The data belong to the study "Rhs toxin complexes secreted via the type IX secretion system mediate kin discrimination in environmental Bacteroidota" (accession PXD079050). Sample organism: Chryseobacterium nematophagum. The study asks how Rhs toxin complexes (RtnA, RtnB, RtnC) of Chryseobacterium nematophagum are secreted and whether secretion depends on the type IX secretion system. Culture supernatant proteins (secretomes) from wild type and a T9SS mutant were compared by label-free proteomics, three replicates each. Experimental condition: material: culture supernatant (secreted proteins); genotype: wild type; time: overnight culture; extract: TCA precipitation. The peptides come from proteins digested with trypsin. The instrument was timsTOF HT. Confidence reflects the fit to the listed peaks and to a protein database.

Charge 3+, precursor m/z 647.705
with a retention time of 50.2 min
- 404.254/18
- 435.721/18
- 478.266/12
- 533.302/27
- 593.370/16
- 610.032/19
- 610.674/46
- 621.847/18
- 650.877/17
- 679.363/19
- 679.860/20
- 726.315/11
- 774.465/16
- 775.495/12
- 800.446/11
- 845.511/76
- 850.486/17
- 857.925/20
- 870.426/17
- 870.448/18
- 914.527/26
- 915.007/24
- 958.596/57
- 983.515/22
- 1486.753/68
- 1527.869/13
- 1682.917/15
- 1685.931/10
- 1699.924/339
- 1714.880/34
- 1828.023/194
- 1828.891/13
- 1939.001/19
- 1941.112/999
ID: IKGDNIDNILAKIEAVSK [0.99]
Elemental formula: C85H149N23O28 | Matched intensity: 83% | Backbone bonds with an ion: 11 of 17 | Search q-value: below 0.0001 | Protein match: DUF4403 family protein (D1632_02545, A0A3M7LI18) | Taxon: Chryseobacterium nematophagum | Neutral mass: 1940.093 Da
Ions assigned:
404.254 → y4
533.302 → y5
774.465 → y7
845.511 → y8
958.596 → y9
593.370 → y11^2+
650.877 → y12^2+
1527.869 → y14
1699.924 → y16
1828.023 → y17
914.527 → y17^2+
870.426 → b8
435.721 → b8^2+
983.515 → b9
1682.917 → y16-NH3
1941.112 → p